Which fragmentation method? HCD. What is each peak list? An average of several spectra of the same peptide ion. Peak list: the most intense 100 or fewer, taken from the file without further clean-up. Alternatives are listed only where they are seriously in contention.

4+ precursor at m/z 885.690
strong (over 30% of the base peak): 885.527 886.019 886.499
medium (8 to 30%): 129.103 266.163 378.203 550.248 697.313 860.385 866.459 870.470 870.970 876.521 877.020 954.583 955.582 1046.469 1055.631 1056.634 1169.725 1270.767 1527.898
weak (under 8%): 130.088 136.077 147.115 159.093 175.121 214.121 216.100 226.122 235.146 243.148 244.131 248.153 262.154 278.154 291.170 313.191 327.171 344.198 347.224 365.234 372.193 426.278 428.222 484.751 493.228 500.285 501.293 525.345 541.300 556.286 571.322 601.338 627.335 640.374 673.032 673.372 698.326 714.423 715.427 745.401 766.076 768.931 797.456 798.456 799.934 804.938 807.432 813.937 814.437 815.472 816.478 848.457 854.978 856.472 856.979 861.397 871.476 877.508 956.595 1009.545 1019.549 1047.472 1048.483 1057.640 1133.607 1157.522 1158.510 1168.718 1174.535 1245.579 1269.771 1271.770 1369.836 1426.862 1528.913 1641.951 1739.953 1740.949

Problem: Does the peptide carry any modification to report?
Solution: Yes. Modification list: oxidation on M22.

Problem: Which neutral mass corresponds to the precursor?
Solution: First m/z − 1.00728, then × 4: 3538.731 Da.

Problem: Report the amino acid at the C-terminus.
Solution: Lysine, K.

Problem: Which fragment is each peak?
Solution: 129.10 -> y1-H2O+, 130.09 -> y1-NH3+, 136.08 -> Y immonium, 147.12 -> y1+, 159.09 -> W immonium, 248.15 -> b2-H2O+, 262.15 -> b5++, 266.16 -> b2+, 291.17 -> y3+, 347.22 -> b3-H2O+, 365.23 -> b3+, 378.20 -> y4+, 484.75 -> b10++, 493.23 -> y5+, 541.30 -> b11++, 550.25 -> y6+, 556.29 -> internal-PPTLM(+15.99), 627.34 -> b13++, 697.31 -> y7+, 698.33 -> y7+ 13C, 745.40 -> b15++, 804.94 -> b16-H2O++, 813.94 -> b16++, 814.44 -> b16++ 13C, 860.39 -> y8+, 861.40 -> y8+ 13C, 870.47 -> b17++, 870.97 -> b17++ 13C, 871.48 -> b17++ 13C2, 1009.55 -> b20-NH3++, 1046.47 -> y9+, 1047.47 -> y9+ 13C, 1048.48 -> y9+ 13C2, 1157.52 -> y10-NH3+, 1158.51 -> y10-NH3+ 13C, 1174.54 -> y10+, 1245.58 -> y11+, 1739.95 -> b17+, 1740.95 -> b17+ 13C

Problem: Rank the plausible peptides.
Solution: HKVGTATTGDIATVHHLPPTLM(+15.99)AQWYFGDSGSK
Estimated probability: 99%

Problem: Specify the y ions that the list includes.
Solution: y1, y3, y4, y5, y6, y7, y8, y9, y10 and y11.

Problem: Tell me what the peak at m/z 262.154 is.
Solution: m/z 262.154 is labelled b5++, which refers to the first 5 residues (HKVGT), charge 2+.